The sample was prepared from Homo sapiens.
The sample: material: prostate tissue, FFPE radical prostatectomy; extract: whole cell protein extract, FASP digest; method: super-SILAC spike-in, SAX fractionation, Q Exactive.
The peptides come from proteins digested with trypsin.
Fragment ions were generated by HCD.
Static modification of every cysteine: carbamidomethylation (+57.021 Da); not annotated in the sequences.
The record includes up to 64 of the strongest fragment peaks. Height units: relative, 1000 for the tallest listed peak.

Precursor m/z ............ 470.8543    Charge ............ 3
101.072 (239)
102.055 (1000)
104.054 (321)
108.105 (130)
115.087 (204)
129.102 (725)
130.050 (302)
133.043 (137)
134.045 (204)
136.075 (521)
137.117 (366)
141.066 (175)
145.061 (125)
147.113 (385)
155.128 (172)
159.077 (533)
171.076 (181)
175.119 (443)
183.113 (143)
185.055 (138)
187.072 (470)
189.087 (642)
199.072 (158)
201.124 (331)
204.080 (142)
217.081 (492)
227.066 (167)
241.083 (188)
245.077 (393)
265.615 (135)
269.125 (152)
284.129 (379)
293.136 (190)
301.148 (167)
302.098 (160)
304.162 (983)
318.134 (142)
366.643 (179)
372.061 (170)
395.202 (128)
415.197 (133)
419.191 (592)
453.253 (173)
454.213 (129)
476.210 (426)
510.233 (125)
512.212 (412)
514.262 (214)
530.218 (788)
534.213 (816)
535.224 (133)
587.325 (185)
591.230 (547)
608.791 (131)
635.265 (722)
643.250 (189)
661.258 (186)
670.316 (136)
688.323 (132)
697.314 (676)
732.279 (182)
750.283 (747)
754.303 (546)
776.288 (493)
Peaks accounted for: y1 +R = 175.119, y2 +E = 304.162, y3 +D = 419.191, y4 +D = 534.213, y5 +T = 635.265, y5^2 = 318.134, y6 +D = 750.283, b3 +ERE = 415.197, b4 +N[+0.9840] = 530.218, b4^2 = 265.615, b5 +M = 661.258, b6 +D = 776.288, y6-H2O = 732.279, y6-H2O^2 = 366.643, b2-NH3 = 269.125, b4-H2O = 512.212, b5-H2O = 643.250, a1 = 102.055, DT-CO internal = 189.087, DT-H2O internal = 199.072, DT internal = 217.081, EN[+0.9840]-H2O internal = 227.066, EN[+0.9840] internal = 245.077, immonium M = 104.054
Sequence: EREN[+0.9840]MDTDDER (confidence 0.99)
Mods: deamidation on N4
Molecular formula: C52H83N17O27S
Calculated mass: 1409.5365 Da
Matched intensity: 50%
From protein: 60S ribosomal export protein NMD3 (NMD3, Q96D46)
Residues: 427-437
Species: Homo sapiens
Precursor neutral mass: 1409.541 Da
Order not fixed by the main ion series: E1-E3